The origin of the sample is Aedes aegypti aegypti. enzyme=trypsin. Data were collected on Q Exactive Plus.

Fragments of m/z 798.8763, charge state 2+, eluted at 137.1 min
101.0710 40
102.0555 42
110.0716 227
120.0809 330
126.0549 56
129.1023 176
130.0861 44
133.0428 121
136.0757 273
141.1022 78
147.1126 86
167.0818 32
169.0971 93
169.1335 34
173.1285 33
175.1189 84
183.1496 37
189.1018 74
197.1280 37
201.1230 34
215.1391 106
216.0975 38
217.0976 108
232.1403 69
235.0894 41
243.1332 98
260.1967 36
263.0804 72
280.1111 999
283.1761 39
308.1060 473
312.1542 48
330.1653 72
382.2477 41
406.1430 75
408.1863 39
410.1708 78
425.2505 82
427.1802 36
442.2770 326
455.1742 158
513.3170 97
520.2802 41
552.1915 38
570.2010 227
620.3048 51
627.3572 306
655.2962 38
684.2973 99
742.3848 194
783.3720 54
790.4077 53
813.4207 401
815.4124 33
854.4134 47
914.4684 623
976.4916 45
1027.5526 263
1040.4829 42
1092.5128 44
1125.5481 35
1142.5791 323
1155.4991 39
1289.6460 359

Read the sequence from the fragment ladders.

Precursor (2+) at m/z 798.8763: neutral mass 1595.738 Da.

y series, reading in from the C-terminus, initial value water plus a proton (19.018):
y1 175.1189: +156.1011 = R
y2 232.1403: +57.0214 = G
y4 442.2770: +210.1367 = a gap that may be L/I + P (this step gives no order)
y5 513.3170: +71.0400 = A
y6 627.3572: +114.0402 = N
y7 742.3848: +115.0276 = D
y8 813.4207: +71.0359 = A
y9 914.4684: +101.0477 = T
y10 1027.5526: +113.0842 = L/I
y11 1142.5791: +115.0265 = D
y12 1289.6460: +147.0669 = F
End of the y ladder to MH+: 307.10 = a gap that may be C(+57.02) + F (this step gives no order)

b ladder, starting at 1.007 for a proton, read from the N-terminus:
b2 308.1060: +307.0987 = a gap that may be C(+57.02) + F (this step gives no order)
b3 455.1742: +147.0682 = F
b4 570.2010: +115.0268 = D

Partial sequence: {307.0987}FDLTADNA{210.1367}GR. L is written for L/I.

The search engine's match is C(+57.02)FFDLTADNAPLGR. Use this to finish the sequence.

307.0987: C(+57.02)F, 307.099 by calculation
210.1367: PL, 210.137 by calculation
Whole peptide: calculated 1595.740 Da, measured 1595.738.

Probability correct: 99%
Peak annotations:
* 175.12 = y1
* 232.14 = y2
* 442.28 = y4
* 513.32 = y5
* 627.36 = y6
* 742.38 = y7
* 813.42 = y8
* 914.47 = y9
* 1027.55 = y10
* 1142.58 = y11
* 1289.65 = y12
* 308.11 = b2
* 455.17 = b3
* 570.20 = b4
* 425.25 = y4-NH3
* 1125.55 = y11-NH3
* 552.19 = b4-H2O
* 133.04 = a1
* 280.11 = a2
* 427.18 = a3
* 141.10 = int. AP-CO
* 169.10 = int. AP
* 197.13 = int. LT-H2O
* 215.14 = int. LT
* 312.15 = int. DLT-H2O
* 330.17 = int. DLT
* 410.17 = int. FFD
* 120.08 = immonium F